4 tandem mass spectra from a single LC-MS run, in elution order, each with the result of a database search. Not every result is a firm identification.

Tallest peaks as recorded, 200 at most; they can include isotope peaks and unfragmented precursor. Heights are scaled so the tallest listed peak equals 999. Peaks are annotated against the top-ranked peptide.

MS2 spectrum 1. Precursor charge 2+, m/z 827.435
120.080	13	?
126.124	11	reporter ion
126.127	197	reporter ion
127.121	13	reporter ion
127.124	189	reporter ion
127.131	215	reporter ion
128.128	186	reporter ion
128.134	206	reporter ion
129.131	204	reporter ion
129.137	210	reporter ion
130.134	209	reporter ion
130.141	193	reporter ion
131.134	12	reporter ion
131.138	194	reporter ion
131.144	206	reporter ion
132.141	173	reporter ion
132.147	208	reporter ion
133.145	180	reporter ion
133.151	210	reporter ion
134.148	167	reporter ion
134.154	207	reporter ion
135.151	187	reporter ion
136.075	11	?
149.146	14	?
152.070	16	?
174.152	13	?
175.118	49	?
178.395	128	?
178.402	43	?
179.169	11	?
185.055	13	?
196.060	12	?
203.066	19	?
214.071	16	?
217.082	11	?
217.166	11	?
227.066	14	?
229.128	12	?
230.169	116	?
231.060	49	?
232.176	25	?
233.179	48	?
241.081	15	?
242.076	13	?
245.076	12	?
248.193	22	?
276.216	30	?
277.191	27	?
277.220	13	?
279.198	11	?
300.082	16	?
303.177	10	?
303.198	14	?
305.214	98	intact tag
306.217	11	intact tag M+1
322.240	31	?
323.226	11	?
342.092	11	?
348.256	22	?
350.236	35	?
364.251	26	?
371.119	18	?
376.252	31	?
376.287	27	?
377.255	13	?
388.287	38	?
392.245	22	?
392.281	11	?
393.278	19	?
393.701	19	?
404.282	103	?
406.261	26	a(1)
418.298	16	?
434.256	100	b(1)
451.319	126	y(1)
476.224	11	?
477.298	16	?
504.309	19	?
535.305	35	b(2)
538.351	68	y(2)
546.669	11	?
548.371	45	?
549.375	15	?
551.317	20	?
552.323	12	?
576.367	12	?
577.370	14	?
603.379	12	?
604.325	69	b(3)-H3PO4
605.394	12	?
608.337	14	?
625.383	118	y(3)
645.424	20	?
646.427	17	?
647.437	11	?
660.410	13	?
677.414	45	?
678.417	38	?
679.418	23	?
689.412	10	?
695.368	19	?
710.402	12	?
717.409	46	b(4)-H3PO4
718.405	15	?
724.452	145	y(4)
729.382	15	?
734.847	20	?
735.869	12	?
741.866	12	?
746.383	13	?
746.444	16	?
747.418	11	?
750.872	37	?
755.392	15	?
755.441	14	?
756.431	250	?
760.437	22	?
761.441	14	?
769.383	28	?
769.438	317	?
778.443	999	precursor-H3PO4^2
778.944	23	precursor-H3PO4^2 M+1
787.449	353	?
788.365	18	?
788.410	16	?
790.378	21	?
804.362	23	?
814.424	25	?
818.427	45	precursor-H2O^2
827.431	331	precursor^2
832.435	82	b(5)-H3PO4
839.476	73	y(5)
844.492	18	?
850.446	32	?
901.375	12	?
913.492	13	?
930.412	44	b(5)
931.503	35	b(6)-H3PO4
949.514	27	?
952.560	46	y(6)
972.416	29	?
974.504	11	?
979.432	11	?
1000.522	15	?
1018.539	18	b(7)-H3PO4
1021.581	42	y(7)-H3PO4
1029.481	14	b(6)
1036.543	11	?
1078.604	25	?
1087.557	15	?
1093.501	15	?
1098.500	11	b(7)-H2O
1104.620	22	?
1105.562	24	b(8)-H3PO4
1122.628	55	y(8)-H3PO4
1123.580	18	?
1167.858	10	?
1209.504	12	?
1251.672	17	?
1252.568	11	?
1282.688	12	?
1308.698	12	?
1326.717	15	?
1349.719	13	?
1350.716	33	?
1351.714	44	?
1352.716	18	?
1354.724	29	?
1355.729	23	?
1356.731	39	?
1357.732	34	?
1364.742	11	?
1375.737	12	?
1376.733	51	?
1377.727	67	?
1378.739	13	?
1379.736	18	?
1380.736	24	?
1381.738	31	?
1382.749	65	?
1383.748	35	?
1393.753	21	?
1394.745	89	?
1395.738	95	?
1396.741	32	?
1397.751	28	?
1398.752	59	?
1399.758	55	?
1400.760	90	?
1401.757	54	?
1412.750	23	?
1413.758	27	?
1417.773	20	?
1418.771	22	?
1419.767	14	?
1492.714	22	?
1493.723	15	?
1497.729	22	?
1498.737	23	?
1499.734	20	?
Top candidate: [TMTpro]-ETS[Phospho]LDVSSK[TMTpro]
Confidence: 99%
Formula: C55[13C]14H119N12[15N]4O27P; Matched intensity: 58%; Neutral mass: 1652.855 Da; Order not shown by the fragments: none

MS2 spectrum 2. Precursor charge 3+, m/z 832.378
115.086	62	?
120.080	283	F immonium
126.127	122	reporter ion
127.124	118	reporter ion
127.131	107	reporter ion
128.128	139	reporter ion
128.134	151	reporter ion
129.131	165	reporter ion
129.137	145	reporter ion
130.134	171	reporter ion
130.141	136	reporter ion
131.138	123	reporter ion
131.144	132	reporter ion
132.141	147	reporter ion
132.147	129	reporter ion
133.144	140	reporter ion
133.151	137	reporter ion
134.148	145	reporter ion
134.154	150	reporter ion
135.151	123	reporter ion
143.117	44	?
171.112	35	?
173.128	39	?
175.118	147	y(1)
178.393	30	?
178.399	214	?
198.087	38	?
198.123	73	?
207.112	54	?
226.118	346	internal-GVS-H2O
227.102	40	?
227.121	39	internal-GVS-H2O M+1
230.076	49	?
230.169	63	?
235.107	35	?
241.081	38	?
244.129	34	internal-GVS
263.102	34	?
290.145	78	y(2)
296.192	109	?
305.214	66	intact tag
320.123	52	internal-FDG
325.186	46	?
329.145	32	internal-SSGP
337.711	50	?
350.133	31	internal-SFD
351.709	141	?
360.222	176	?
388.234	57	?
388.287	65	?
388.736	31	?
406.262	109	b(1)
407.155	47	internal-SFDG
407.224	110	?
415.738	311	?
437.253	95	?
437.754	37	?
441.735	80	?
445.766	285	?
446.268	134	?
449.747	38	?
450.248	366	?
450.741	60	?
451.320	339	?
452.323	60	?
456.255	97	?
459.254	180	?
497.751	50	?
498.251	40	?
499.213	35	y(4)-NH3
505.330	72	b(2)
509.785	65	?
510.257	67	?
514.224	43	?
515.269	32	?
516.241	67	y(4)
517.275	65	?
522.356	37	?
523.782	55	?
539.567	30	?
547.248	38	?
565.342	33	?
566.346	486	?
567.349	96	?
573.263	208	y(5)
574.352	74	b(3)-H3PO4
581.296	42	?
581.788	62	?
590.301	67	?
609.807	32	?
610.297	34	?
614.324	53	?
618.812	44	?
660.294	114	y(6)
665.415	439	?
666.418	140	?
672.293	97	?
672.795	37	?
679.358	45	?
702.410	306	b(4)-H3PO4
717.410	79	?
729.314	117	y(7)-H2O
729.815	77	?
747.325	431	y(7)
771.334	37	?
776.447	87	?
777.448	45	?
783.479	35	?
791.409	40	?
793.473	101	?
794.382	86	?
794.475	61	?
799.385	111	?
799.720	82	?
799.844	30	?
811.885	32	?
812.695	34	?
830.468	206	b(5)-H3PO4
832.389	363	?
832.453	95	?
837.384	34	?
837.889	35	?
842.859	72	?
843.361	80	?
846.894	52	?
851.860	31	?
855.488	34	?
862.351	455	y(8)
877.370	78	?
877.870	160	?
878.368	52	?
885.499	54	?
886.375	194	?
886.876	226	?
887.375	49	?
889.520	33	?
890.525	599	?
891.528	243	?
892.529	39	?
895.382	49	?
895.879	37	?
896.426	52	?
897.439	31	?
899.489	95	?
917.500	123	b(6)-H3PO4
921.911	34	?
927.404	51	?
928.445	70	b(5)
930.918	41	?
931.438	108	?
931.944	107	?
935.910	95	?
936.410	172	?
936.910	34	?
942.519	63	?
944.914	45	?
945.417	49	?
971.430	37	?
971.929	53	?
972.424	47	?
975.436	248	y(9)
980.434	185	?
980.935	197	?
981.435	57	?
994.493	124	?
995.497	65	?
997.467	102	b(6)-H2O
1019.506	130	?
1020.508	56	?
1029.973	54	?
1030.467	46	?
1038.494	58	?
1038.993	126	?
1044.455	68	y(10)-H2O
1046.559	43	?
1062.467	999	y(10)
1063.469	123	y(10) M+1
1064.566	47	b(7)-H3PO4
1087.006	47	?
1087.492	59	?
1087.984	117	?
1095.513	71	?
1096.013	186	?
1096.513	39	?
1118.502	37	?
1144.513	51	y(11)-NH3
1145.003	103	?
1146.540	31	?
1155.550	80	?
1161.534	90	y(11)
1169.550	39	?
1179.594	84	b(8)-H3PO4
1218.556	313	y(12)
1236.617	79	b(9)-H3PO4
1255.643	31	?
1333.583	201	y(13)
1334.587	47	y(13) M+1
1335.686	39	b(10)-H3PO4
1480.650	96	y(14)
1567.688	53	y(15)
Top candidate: [TMTpro]-TVS[Phospho]QQSFDGVSLDSSGPEDR
Confidence: 99%
Formula: C94[13C]7H161N26[15N]2O43P; Matched intensity: 41%; Neutral mass: 2494.112 Da; Order not shown by the fragments: S3-Q5, P17-E18

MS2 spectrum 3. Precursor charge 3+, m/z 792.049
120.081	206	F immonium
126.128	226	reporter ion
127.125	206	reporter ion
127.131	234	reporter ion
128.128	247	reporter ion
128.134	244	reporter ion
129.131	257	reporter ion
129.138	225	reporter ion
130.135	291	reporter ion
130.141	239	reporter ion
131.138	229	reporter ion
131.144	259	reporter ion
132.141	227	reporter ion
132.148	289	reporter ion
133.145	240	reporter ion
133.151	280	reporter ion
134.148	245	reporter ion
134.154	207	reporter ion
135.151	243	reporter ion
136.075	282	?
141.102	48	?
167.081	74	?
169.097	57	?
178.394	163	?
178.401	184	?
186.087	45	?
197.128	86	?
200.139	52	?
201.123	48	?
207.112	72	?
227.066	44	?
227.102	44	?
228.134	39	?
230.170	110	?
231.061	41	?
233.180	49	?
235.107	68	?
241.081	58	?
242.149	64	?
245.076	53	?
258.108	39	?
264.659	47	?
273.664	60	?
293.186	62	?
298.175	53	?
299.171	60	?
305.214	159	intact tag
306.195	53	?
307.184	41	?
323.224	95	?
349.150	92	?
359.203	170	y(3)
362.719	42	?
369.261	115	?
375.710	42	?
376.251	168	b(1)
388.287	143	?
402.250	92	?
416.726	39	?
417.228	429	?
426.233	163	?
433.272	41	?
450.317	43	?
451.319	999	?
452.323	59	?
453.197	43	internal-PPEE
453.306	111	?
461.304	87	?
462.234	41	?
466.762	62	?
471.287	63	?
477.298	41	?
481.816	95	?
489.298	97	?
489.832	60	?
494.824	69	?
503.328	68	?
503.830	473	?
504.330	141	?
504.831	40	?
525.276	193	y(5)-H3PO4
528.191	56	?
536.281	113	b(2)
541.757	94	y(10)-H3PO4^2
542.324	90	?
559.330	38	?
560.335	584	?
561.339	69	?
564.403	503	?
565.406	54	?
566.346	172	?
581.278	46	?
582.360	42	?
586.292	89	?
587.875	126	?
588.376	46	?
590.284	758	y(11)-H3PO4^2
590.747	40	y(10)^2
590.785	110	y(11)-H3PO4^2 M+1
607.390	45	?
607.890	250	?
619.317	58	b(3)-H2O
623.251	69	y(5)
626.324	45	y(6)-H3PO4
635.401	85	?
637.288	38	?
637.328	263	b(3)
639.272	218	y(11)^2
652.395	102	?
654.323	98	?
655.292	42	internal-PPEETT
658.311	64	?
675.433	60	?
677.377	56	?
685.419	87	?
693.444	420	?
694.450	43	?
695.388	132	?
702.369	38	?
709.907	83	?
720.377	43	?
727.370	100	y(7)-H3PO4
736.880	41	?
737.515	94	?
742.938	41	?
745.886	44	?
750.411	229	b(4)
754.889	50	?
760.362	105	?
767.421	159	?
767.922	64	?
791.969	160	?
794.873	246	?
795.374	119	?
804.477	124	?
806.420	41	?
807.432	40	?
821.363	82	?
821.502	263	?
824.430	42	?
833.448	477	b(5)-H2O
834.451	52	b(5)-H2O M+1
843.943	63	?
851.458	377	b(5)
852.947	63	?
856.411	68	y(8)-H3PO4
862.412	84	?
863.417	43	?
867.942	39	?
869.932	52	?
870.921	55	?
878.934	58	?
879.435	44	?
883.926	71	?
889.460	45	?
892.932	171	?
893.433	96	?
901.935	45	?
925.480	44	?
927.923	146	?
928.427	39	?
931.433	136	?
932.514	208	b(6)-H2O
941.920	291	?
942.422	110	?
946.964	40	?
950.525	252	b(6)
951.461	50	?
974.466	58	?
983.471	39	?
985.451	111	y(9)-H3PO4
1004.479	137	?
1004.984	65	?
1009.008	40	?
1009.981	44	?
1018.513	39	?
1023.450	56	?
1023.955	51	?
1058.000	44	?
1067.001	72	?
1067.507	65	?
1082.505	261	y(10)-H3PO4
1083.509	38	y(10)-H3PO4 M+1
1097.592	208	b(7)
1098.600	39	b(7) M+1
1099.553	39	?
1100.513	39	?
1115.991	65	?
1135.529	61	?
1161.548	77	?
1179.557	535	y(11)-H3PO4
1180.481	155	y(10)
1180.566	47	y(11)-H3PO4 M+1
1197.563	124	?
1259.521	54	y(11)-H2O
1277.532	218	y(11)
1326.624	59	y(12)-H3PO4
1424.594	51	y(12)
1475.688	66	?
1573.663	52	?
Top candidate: [TMTpro]-AC[Carbamidomethyl]TLTVFPPEETTPS[Phospho]PSR
Confidence: 95%
Formula: C94[13C]7H162N23[15N]2O36PS; Matched intensity: 43%; Neutral mass: 2373.125 Da; Order not shown by the fragments: P9-T13, P14-S15, P16-R18

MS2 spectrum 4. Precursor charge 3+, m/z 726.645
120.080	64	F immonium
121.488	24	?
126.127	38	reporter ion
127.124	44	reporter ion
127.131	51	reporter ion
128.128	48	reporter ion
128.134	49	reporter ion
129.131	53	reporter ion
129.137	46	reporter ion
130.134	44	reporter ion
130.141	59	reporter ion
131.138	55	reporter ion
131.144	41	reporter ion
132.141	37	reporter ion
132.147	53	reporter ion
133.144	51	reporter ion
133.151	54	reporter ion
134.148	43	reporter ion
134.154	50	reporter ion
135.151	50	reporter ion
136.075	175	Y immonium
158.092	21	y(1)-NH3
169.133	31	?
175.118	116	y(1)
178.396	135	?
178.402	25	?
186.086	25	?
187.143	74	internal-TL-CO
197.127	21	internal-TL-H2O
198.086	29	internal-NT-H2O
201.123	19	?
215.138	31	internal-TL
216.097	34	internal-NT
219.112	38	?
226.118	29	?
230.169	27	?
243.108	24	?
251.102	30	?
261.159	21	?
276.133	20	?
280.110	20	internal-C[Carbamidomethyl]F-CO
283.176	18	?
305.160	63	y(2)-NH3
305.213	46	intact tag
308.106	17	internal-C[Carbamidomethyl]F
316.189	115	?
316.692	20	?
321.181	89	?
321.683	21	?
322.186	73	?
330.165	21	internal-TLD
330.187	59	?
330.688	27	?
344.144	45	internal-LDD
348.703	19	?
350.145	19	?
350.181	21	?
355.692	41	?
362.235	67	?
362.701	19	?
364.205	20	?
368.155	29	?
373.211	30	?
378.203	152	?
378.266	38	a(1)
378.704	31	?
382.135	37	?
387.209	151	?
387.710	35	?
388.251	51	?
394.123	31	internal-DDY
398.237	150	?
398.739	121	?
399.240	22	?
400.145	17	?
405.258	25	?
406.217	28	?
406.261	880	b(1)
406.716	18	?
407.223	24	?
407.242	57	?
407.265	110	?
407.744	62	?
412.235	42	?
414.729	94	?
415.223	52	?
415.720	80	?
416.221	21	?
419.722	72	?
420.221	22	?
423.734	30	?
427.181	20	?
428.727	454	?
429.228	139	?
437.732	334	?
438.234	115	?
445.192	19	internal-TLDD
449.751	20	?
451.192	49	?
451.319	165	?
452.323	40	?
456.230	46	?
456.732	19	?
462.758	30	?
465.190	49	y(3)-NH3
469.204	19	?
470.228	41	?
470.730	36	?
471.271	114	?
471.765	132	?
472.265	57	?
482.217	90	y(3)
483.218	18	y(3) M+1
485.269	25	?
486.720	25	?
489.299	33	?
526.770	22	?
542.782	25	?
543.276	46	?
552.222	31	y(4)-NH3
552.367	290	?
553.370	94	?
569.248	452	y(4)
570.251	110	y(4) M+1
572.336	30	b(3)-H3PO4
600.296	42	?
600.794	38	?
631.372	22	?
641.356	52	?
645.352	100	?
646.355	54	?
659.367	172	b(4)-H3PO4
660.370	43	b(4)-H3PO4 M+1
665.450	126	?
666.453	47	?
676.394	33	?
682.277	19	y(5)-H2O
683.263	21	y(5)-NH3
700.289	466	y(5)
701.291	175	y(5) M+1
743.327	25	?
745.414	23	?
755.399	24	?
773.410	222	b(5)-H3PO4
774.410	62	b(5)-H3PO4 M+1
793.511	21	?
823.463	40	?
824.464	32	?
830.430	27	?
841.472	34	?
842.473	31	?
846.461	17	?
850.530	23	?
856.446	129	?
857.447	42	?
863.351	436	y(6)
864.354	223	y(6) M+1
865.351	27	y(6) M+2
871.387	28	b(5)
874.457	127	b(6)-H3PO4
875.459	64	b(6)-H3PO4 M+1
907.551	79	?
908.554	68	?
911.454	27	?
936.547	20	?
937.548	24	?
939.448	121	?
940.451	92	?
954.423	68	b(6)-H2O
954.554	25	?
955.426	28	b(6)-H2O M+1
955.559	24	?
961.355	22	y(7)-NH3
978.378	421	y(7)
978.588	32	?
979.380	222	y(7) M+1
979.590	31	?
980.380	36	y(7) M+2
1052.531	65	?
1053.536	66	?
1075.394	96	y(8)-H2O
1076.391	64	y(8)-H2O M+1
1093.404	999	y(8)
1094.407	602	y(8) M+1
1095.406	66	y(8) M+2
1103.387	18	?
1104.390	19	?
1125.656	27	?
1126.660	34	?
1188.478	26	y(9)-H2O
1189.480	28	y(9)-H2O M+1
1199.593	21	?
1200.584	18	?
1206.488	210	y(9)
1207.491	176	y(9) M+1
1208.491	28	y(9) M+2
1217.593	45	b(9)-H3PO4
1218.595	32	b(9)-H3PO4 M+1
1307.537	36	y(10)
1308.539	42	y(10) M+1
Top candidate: [TMTpro]-TPS[Phospho]SNTLDDYMSC[Carbamidomethyl]FR
Confidence: 65%
Alternative assignments: [TMTpro]-TPSS[Phospho]NTLDDYMSC[Carbamidomethyl]FR, probability 30%
Positional isomers that this scan does not fully resolve.
Neutral mass: 2176.913 Da

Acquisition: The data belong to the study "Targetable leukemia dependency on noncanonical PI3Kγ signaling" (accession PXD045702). Species of origin: Homo sapiens. The study examines the dependency of acute leukemia cells on noncanonical PI3Kγ signaling, including PAK1 as a substrate, and the effects of the PI3Kγ inhibitor eganelisib. These runs are two injections of one TMTpro-18plex multiplexed phosphopeptide-enriched sample, so the conditions are mixed within each run. Urea lysis, reduction/alkylation, LysC/trypsin digestion, TMTpro-18plex labelling, Fe-NTA phosphopeptide enrichment (mini-phos), StageTip desalting; nanoLC on Accucore C18 column, Orbitrap Fusion Lumos with FAIMSpro, high-resolution MS2. The sample: extract: phosphopeptide enrichment (Fe-NTA). The protease here was trypsin. Which instrument and fragmentation? Orbitrap Fusion Lumos and HCD.